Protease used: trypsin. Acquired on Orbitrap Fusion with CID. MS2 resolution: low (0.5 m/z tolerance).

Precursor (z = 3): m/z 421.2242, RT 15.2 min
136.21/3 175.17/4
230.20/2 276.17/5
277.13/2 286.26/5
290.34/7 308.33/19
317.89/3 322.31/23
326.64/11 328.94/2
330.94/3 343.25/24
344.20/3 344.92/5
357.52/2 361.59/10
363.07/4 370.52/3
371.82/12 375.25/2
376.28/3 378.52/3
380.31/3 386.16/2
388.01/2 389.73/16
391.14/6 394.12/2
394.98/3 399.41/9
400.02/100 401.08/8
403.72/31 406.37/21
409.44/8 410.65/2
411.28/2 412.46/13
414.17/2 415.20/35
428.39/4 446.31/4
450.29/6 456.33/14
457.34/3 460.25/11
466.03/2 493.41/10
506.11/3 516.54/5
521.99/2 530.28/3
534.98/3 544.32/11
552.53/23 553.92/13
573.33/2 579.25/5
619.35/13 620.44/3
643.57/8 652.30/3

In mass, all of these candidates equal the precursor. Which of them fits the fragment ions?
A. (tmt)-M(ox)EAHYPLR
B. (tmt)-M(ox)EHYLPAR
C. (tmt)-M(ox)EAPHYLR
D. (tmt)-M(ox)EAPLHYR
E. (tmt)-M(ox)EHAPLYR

B. b and y ions that find a matching peak: 6 for A, 11 for B, 6 for C, 5 for D and 9 for E.

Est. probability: 0.90
Fragment ions: 415.20 [parent-H2O+++] | 403.72 [b4++] | 343.25 [y3] | 322.31 [b3++] | 456.33 [y4] | 619.35 [y5] | 544.32 [b7++] | 460.25 [b5++] | 175.17 [y1] | 457.34 [y4 M+1] | 620.44 [y5 M+1] | 136.21 [imm. Y]